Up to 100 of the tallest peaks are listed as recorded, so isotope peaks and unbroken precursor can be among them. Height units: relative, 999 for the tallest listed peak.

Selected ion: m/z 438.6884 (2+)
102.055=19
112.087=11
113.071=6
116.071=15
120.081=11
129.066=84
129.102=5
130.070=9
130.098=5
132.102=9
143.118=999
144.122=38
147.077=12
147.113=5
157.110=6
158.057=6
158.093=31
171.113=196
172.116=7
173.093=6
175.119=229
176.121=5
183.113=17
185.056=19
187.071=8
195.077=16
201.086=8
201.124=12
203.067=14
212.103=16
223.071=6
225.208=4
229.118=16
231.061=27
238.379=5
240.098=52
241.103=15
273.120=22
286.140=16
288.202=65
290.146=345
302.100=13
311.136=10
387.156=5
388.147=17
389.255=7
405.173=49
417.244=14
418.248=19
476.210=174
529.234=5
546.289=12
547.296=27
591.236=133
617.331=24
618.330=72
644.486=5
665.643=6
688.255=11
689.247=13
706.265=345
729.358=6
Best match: GLDDADDR
Probability correct: 0.99
Modifications: none | Error: +0.2 ppm | Explained intensity: 81% | Bonds covered: 6 of 7 | Source protein: Glutamine--fructose-6-phosphate aminotransferase [isomerizing] (glmS, P0CI73) | Observed mass: 875.362 Da | Residues whose order the peaks leave open: G1-L2
Peak annotations: {"112.087": "imm. R-NH3", "143.118": "a2", "144.122": "a2 iso1", "157.110": "y1-H2O", "158.093": "y1-NH3", "171.113": "b2", "172.116": "b2 iso1", "175.119": "y1", "176.121": "y1 iso1", "187.071": "int. DA", "201.124": "int. LD-CO", "203.067": "int. DD-CO", "229.118": "int. LD", "231.061": "int. DD", "273.120": "y2-NH3", "286.140": "b3", "290.146": "y2", "302.100": "int. DDA", "388.147": "y3-NH3", "405.173": "y3", "476.210": "y4", "591.236": "y5", "688.255": "y6-H2O", "706.265": "y6"}

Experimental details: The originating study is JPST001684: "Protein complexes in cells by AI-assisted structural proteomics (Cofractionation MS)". This sample is of Bacillus subtilis subsp. subtilis str. 168 origin. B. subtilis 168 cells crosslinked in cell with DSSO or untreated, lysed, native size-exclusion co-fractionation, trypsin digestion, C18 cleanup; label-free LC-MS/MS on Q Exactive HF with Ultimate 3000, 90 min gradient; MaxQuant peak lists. Conditions of this sample: strain: 168. Digest: trypsin.